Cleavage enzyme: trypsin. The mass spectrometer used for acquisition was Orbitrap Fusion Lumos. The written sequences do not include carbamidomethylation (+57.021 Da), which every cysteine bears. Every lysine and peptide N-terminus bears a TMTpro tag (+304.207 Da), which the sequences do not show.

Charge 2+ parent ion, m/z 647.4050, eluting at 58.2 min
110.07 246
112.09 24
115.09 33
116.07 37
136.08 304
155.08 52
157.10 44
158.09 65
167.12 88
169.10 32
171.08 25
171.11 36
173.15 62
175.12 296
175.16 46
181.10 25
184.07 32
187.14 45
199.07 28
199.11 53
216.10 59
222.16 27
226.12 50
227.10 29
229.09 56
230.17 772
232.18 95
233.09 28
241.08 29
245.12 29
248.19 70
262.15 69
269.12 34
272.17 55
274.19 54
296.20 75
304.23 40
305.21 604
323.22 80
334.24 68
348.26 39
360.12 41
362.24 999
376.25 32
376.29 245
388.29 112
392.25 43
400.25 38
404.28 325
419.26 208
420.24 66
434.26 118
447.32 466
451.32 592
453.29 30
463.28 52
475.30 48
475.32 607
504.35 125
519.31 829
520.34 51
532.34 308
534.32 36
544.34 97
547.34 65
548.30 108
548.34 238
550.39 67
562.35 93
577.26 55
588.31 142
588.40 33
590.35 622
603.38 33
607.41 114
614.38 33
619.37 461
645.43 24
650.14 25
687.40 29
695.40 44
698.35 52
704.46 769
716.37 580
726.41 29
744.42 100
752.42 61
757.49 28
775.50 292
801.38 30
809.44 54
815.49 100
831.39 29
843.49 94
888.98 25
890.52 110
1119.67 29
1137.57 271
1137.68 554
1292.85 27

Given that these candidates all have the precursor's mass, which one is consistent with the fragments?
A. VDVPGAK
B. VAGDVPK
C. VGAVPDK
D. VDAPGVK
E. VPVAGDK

Which one? D, VDAPGVK.

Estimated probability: 99%
Matched peaks: 226.12 [int. APG]; 305.21 [whole tag]; 376.29 [a1]; 404.28 [b1]; 451.32 [y1]; 519.31 [b2]; 550.39 [y2]; 562.35 [a3]; 590.35 [b3]; 607.41 [y3]; 687.40 [b4]; 704.46 [y4]; 726.41 [b5-H2O]; 744.42 [b5]; 775.50 [y5]; 815.49 [a6]; 843.49 [b6]; 890.52 [y6]